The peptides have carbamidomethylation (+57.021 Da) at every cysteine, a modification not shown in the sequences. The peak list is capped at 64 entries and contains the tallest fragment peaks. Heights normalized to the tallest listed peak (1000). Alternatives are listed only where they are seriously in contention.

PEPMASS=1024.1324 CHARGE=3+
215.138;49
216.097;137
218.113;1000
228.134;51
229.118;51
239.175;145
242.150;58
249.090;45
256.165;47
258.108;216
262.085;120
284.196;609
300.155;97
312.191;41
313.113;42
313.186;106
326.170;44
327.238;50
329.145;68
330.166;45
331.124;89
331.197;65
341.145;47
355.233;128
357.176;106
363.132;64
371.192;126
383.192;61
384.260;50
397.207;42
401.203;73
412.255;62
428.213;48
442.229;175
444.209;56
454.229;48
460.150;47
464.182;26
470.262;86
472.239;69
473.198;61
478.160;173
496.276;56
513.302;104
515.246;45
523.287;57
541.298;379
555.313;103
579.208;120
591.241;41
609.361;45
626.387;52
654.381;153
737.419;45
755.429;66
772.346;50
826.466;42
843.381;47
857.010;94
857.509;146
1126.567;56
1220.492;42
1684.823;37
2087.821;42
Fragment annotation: {"218.113": "y2", "331.197": "y3", "284.196": "b3", "355.233": "b4", "412.255": "b5", "541.298": "b6", "654.381": "b7", "755.429": "b8", "826.466": "b9", "1126.567": "b12", "1684.823": "b17", "313.186": "y3-H2O", "428.213": "y4-H2O", "523.287": "b6-H2O", "737.419": "b8-H2O", "327.238": "a4", "384.260": "a5", "513.302": "a6", "626.387": "a7", "215.138": "int IT", "216.097": "int NT", "228.134": "int VAG", "229.118": "int DI", "249.090": "int TM(+15.99)", "258.108": "int AGE", "262.085": "int M(+15.99)N", "300.155": "int GEI", "313.113": "int NTD-H2O", "330.166": "int TDI", "331.124": "int NTD", "357.176": "int VAGE", "363.132": "int M(+15.99)NT", "371.192": "int AGEI", "401.203": "int GEIT", "444.209": "int NTDI", "464.182": "int M(+15.99)NTT", "478.160": "int DM(+15.99)NT"}
Possible identities:
  ALVAGEITADNAAEKTEDM(+15.99)NTTM(+15.99)NTDIAQ (confidence 0.90)
Modifications: oxidation on M19 and oxidation on M23; Formula: C123H204N34O53S2; Calculated monoisotopic mass: 3069.3754 Da; Explained intensity: 71%; Backbone bonds with an ion: 11 of 28

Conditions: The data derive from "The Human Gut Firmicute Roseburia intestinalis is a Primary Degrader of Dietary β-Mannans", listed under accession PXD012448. Sampled organism(s): Roseburia intestinalis L1-82. Enzymatic digestion was performed using trypsin. Data were collected with HCD fragmentation on Q Exactive.